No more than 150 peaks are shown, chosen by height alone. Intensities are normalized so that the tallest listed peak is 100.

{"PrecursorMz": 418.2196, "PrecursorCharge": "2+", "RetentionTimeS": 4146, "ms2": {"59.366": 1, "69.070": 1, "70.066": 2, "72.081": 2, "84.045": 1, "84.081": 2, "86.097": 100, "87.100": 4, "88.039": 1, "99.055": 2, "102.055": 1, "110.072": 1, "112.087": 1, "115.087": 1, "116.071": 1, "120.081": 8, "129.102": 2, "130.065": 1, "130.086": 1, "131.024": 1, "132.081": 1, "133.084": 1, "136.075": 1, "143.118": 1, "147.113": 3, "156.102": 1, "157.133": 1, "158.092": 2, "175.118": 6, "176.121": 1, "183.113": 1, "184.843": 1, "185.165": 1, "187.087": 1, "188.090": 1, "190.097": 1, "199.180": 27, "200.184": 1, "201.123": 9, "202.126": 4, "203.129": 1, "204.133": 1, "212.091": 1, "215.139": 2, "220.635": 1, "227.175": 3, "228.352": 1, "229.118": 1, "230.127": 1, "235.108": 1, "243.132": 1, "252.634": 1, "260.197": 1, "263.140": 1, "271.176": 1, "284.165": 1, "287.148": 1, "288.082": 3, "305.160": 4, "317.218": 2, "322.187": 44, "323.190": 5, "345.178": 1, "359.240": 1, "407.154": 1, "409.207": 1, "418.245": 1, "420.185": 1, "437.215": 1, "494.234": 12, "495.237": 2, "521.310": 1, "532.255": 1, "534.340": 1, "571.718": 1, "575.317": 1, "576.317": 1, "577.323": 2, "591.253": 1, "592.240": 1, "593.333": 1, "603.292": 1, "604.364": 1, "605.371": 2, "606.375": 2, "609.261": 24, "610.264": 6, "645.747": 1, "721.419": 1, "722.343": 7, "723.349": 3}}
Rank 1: LLDGDFR
P(correct): 0.99
PTMs: none
Chemical formula: C37H58N10O12
Error: +1.3 ppm
Bonds covered: 6 of 6
Protein match: PpnK (MEDL_37389, A0A8S3SZP5)
Residues: 181-187
Assigned peaks: 175.12 -> y1 | 322.19 -> y2 | 437.22 -> y3 | 494.23 -> y4 | 609.26 -> y5 | 722.34 -> y6 | 227.18 -> b2 | 158.09 -> y1-NH3 | 305.16 -> y2-NH3 | 420.19 -> y3-NH3 | 591.25 -> y5-H2O | 592.24 -> y5-NH3 | 199.18 -> a2 | 201.12 -> int. LD-CO | 229.12 -> int. LD | 288.08 -> int. DGD | 86.10 -> immonium L/I | 88.04 -> immonium D | 112.09 -> immonium R-NH3 | 120.08 -> immonium F | 87.10 -> immonium L/I M+1 | 176.12 -> y1 M+1 | 200.18 -> a2 M+1 | 323.19 -> y2 M+1 | 495.24 -> y4 M+1 | 610.26 -> y5 M+1 | 723.35 -> y6 M+1
Likely co-fragmented peptide: M(+15.99)RDIAEGFLGK (3+, m/z 418.22): 147.11 -> y1 | 204.13 -> y2 | 317.22 -> y3 | 521.31 -> y5 | 532.26 -> b4 | 603.29 -> b5

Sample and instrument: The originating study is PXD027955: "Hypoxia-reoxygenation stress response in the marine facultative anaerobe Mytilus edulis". Sample from Mytilus edulis. Recorded for this sample: material: digestive gland mitochondria; extract: phosphoprotein enrichment; treatment: hypoxia-reoxygenation (10 min anoxia, 15 min reoxygenation). The enzyme used for digestion was trypsin. The instrument in this experiment was Q Exactive.